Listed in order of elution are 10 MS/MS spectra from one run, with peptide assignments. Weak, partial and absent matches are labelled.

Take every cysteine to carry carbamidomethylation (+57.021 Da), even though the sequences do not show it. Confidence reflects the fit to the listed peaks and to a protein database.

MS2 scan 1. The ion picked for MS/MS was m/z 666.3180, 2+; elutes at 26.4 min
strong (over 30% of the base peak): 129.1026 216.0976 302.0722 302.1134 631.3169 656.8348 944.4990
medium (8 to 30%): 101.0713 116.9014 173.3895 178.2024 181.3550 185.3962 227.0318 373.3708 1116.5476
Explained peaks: -
Peptide: no confident match

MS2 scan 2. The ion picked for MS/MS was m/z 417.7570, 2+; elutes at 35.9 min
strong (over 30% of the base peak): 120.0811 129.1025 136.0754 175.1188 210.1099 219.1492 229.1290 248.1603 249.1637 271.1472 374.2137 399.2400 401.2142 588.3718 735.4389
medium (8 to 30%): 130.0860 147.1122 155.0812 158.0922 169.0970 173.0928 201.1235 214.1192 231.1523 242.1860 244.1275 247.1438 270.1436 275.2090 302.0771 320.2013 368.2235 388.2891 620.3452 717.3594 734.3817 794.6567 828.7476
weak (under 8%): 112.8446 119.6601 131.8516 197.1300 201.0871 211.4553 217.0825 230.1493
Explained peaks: 120.0811 = imm(F) | 129.1025 = y1-H2O | 130.0860 = y1-NH3 | 147.1122 = y1 | 219.1492 = a2 | 247.1438 = b2 | 275.2090 = y2 | 368.2235 = y6²⁺ | 388.2891 = y3 | 588.3718 = y5 | 735.4389 = y6
Peptide: VFAELKK 80%

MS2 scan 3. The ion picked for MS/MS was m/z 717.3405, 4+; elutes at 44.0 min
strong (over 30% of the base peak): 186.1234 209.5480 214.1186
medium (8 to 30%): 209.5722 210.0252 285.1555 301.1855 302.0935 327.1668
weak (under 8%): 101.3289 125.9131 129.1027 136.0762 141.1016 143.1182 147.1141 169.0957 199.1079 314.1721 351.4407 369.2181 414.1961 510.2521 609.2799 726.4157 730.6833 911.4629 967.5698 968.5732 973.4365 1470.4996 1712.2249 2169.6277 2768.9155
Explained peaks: -
Peptide: no reliable match

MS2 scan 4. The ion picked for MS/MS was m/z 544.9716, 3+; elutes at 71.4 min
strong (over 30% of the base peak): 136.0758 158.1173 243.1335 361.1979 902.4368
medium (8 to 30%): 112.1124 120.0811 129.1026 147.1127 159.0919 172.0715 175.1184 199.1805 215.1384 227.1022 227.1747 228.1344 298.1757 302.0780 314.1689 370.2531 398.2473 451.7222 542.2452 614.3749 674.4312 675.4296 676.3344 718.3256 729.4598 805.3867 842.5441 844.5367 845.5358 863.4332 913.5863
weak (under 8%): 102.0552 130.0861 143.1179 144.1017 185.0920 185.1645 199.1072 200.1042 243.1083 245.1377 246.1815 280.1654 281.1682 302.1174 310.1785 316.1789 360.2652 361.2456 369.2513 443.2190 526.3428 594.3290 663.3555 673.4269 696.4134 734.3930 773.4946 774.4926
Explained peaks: 129.1026 = y1-H2O | 130.0861 = y1-NH3 | 136.0758 = imm(Y) | 147.1127 = y1 | 172.0715 = b2 | 243.1083 = b3 | 614.3749 = y11²⁺ | 729.4598 = y6 | 842.5441 = y7 | 913.5863 = y8
Peptide: NGAYSNLAINQVLKK 90%
Calculated mass: 1631.8995 Da
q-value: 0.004
Taxon: Liquorilactobacillus hordei
Stretches of unproven order: N1-G2, S5-L7, N10-K14

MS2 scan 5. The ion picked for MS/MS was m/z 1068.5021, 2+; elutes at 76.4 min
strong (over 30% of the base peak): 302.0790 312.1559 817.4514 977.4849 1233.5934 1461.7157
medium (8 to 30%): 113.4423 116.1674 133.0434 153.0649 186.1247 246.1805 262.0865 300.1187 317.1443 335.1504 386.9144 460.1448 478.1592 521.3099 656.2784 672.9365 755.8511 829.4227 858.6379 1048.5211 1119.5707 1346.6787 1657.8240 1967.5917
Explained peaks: -
Peptide: unknown

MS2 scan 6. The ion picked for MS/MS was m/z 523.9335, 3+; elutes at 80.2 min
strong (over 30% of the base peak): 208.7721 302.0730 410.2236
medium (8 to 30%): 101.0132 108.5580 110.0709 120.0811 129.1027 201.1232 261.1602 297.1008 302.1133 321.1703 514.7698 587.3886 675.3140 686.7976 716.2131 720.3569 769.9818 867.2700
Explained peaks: -
Peptide: unidentified

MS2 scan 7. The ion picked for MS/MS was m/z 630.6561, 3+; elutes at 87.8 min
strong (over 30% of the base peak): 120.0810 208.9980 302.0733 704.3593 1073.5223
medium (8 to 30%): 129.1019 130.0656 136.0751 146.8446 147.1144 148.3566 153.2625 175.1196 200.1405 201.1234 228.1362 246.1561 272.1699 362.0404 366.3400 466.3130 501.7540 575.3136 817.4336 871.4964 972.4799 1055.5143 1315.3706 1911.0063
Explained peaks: 120.0810 = b2-NH3²⁺ | 175.1196 = y1 | 201.1234 = internal SL | 246.1561 = y2 | 466.3130 = b4 | 575.3136 = y5 | 704.3593 = y6 | 817.4336 = y7 | 972.4799 = b8 | 1055.5143 = b9-H2O | 1073.5223 = b9
Peptide: RVPIFEDDTIESLEAR 90%
Calculated mass: 1888.9531 Da
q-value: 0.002
Taxon: Liquorilactobacillus hordei
Stretches of unproven order: R1-I4, F5-D8, S12-E14

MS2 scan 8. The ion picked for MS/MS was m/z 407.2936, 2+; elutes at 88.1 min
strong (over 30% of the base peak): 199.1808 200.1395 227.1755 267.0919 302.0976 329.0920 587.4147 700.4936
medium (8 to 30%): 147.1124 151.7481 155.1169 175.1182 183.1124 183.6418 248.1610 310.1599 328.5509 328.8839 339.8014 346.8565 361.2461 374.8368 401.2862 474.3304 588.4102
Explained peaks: 147.1124 = y1 | 199.1808 = a2 | 227.1755 = b2 | 248.1610 = y2 | 361.2461 = y3 | 474.3304 = y4 | 587.4147 = y5 | 700.4936 = y6
Peptide: LLLLLTK 65%; alternatively ILLLLTK 30%

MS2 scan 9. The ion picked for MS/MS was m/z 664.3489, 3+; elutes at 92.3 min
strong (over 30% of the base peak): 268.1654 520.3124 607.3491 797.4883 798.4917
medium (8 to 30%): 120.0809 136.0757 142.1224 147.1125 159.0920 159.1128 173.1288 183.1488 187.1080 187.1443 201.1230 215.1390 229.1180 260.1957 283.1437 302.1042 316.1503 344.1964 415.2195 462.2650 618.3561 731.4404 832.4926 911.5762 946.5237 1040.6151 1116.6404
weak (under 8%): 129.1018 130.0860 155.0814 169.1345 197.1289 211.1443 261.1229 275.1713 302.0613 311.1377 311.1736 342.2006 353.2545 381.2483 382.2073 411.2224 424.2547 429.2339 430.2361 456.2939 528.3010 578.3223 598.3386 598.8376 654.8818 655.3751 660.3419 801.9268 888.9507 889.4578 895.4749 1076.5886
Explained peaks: 120.0809 = imm(F) | 129.1018 = y1-H2O | 130.0860 = y1-NH3 | 136.0757 = imm(Y) | 147.1125 = y1 | 187.1443 = a2 | 197.1289 = b2-H2O | 215.1390 = b2 | 260.1957 = y2 | 344.1964 = b3-H2O | 520.3124 = y4 | 888.9507 = y15²⁺ | 889.4578 = y15²⁺ isotope
Peptide: LTFYFDKNSGNAIPYIK 90%
Calculated mass: 1990.0200 Da
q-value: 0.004
Taxon: Liquorilactobacillus hordei
Stretches of unproven order: L1-T2, F3-I13, P14-Y15

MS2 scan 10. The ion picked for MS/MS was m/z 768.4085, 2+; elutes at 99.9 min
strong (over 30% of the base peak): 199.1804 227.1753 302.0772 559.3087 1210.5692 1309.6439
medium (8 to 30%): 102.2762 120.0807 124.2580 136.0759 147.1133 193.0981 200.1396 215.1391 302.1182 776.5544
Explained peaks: 120.0807 = imm(F) | 147.1133 = y1 | 199.1804 = a2 | 227.1753 = b2 | 559.3087 = y5 | 1210.5692 = y10 | 1309.6439 = y11
Peptide: ILVDFNFQPSDIK 90%
Calculated mass: 1534.8031 Da
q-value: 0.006
Taxon: Liquorilactobacillus hordei
Stretches of unproven order: D4-Q8, P9-I12

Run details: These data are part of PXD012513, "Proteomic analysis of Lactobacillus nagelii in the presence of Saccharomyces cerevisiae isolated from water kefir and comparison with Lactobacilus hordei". Conditions of this sample: organism: Liquorilactobacillus hordei; strain: TMW 1.1822; material: whole culture cells; treatment: none (single culture); time: 10 hour; medium: water kefir medium. Proteins were cut into peptides with trypsin. Fragmentation: HCD; instrument: Q Exactive HF.